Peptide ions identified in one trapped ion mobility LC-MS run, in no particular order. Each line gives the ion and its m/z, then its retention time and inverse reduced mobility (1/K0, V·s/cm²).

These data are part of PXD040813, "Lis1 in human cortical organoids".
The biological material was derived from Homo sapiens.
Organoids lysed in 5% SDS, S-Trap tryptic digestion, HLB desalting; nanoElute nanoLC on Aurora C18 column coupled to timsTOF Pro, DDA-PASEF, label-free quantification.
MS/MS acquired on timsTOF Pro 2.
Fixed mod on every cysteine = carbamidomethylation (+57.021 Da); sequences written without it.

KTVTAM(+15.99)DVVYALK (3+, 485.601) RT 43.4 min; 1/K0 = 0.738
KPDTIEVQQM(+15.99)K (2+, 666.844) RT 9.5 min; 1/K0 = 0.898
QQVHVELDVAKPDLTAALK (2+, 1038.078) RT 55.2 min; 1/K0 = 1.174
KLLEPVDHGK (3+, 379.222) RT 9.5 min; 1/K0 = 0.686
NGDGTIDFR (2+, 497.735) RT 23.9 min; 1/K0 = 0.803
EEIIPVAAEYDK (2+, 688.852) RT 49.0 min; 1/K0 = 0.929
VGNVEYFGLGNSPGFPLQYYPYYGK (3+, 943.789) RT 84.6 min; 1/K0 = 0.976
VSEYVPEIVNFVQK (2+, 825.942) RT 66.8 min; 1/K0 = 1.020
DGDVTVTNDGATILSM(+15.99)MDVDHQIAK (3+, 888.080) RT 64.0 min; 1/K0 = 1.036
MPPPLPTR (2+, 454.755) RT 28.7 min; 1/K0 = 0.775
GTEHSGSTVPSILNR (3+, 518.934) RT 28.3 min; 1/K0 = 0.789
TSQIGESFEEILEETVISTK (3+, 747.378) RT 93.7 min; 1/K0 = 0.906
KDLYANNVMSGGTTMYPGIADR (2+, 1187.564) RT 52.5 min; 1/K0 = 1.202
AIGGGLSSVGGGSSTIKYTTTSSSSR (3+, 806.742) RT 37.8 min; 1/K0 = 1.031
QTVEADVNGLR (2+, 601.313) RT 28.9 min; 1/K0 = 0.880
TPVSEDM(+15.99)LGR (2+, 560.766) RT 18.6 min; 1/K0 = 0.829
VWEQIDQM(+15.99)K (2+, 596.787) RT 26.1 min; 1/K0 = 0.869
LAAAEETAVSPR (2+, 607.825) RT 22.0 min; 1/K0 = 0.875
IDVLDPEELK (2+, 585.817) RT 54.2 min; 1/K0 = 0.884
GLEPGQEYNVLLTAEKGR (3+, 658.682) RT 52.4 min; 1/K0 = 0.898
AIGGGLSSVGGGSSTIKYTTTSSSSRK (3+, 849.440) RT 31.7 min; 1/K0 = 1.043
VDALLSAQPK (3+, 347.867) RT 31.3 min; 1/K0 = 0.690
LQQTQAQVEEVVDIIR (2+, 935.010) RT 64.6 min; 1/K0 = 1.091
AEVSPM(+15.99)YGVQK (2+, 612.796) RT 8.4 min; 1/K0 = 0.904
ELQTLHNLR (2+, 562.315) RT 20.2 min; 1/K0 = 0.876
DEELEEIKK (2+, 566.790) RT 16.9 min; 1/K0 = 0.860
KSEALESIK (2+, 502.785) RT 9.7 min; 1/K0 = 0.800